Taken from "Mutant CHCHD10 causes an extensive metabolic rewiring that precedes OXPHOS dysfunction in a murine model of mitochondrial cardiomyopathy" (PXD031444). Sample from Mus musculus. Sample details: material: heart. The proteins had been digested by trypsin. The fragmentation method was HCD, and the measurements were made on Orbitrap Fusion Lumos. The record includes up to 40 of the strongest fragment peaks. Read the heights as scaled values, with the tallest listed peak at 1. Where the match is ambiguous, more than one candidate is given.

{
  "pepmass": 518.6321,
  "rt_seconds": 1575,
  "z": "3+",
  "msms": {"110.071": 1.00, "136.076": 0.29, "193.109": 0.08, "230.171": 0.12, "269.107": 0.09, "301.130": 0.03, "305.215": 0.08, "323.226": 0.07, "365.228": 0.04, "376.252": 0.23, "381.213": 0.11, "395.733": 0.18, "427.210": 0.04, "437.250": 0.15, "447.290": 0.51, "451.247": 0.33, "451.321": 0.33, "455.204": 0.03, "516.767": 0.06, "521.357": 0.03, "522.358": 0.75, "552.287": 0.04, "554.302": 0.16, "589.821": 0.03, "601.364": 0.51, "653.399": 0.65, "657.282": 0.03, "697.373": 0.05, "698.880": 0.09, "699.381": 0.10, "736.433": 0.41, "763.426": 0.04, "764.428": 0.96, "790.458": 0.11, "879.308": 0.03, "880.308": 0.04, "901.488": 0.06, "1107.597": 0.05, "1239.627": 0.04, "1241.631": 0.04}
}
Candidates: {"(tmtpro)-AAPGYHMAK(tmtpro)": "confident, 99%"}
Precursor mass error: +4.1 ppm
Explained intensity: 86%
Cleavages seen: 7 of 8
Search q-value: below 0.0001
Measured neutral mass: 1552.874 Da
Peak labels: 110.071 -> Imm-H, 136.076 -> Imm-Y, 269.107 -> int. HM, 301.130 -> int. YH, 305.215 -> tag ion, 376.252 -> b1, 395.733 -> y4^2, 447.290 -> b2, 451.247 -> b6^2, 451.321 -> y1, 455.204 -> int. PGYH, 516.767 -> b7^2, 522.358 -> y2, 552.287 -> b8^2, 554.302 -> y7^2, 589.821 -> y8^2, 601.364 -> b4, 653.399 -> y3, 657.282 -> int. PGYHMA, 736.433 -> a5, 764.428 -> b5, 790.458 -> y4, 901.488 -> b6, 1107.597 -> y7